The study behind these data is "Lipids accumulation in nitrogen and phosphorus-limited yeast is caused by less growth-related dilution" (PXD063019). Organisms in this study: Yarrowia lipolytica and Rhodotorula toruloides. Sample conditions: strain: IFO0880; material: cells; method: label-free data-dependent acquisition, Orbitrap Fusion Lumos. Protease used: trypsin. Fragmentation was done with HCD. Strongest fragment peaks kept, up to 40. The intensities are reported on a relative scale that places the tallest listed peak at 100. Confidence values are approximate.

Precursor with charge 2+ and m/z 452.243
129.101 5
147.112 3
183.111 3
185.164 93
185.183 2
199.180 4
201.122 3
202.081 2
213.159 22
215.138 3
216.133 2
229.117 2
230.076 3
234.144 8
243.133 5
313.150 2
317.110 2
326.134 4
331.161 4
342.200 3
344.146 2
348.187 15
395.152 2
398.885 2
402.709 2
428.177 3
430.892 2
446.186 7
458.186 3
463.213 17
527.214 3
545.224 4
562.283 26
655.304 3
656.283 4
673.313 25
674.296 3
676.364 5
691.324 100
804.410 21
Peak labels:
147.112,y1 +K
234.144,y2 +S
348.187,y3 +N
463.213,y4 +D
562.283,y5 +V
691.324,y6 +E
804.410,y7 +I
402.709,y7++
213.159,b2 +VI
342.200,b3 +E
129.101,y1-H2O
216.133,y2-H2O
331.161,y3-NH3
446.186,y4-NH3
673.313,y6-H2O
674.296,y6-NH3
185.164,a2
201.122,int(EV-CO)
202.081,int(NS)
215.138,int(IE-CO)
229.117,int(EV)
230.076,int(DN)
243.133,int(IE)
317.110,int(DNS)
326.134,int(EVD-H2O)
344.146,int(EVD)
458.186,int(EVDN)
Match: VIEVDNSK (confidence 99%)
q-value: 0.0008; Measured neutral mass: 902.471 Da; Order not fixed by the main ion series: none